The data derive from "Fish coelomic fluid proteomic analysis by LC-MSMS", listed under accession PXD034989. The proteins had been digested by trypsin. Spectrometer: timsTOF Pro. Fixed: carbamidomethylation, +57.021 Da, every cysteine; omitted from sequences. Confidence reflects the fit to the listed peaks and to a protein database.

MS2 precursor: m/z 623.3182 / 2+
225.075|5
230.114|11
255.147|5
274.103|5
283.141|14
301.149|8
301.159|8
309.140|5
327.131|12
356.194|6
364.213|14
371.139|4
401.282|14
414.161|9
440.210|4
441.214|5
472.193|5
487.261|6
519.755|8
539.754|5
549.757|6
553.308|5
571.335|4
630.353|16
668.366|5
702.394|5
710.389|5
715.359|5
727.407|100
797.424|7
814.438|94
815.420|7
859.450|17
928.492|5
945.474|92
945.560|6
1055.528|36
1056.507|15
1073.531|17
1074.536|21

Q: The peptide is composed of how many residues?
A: 11 residues in total.

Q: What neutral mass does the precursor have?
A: From (m/z − 1.00728) × 2 we get 1244.622 Da.

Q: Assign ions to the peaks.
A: 230.11 = int(TQ) | 283.14 = b3-H2O | 301.15 = b3 | 401.28 = y3 | 414.16 = int(SPND) | 440.21 = int(PNDI) | 630.35 = y5 | 710.39 = y6-NH3 | 727.41 = y6 | 814.44 = y7 | 945.47 = y8 | 1055.53 = y9-H2O | 1056.51 = y9-NH3 | 1073.53 = y9 | 1074.54 = y9 M+1

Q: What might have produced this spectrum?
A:
* ATQMSPNDILR (0.99)

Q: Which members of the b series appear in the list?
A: b3.

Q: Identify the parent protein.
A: Metalloendopeptidase (LOC116045230, A0A8D0ASB3, Sander lucioperca), residues 285 to 295.

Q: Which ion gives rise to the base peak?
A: The ion observed at m/z 727.407 is y6. It represents the last 6 residues (PNDILR), charge 1+.